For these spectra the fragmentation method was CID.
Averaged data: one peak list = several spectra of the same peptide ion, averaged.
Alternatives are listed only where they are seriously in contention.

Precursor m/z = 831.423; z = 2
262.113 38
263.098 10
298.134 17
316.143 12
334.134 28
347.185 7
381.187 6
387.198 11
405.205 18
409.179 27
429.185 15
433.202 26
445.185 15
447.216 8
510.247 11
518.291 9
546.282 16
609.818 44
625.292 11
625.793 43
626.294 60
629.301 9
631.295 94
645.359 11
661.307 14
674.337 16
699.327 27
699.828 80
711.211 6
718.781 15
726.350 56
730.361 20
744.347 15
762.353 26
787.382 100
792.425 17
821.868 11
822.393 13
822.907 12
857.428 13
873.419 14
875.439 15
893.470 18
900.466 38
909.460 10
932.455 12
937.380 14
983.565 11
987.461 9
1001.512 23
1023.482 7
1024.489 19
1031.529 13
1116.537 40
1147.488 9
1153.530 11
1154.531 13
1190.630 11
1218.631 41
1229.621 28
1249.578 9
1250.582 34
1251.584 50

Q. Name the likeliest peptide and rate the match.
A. FDAVLDTIGVPETER [99%]

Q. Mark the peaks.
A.
263.10,b2
334.13,b3
387.20,y3-H2O
405.21,y3
433.20,b4
518.29,a5
546.28,b5
631.30,y5
661.31,b6
730.36,y6
744.35,b7-H2O
762.35,b7
787.38,y7
822.91,parent-NH3 2+
857.43,b8-H2O
875.44,b8
900.47,y8
932.46,b9
1001.51,y9
1031.53,b10
1116.54,y10
1229.62,y11

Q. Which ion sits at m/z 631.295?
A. Ion: y5. m/z: 631.295. Corresponds to the last 5 residues (PETER), charge 1+.

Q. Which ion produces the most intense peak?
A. m/z 787.382, ion y7, the last 7 residues (GVPETER), charge 1+.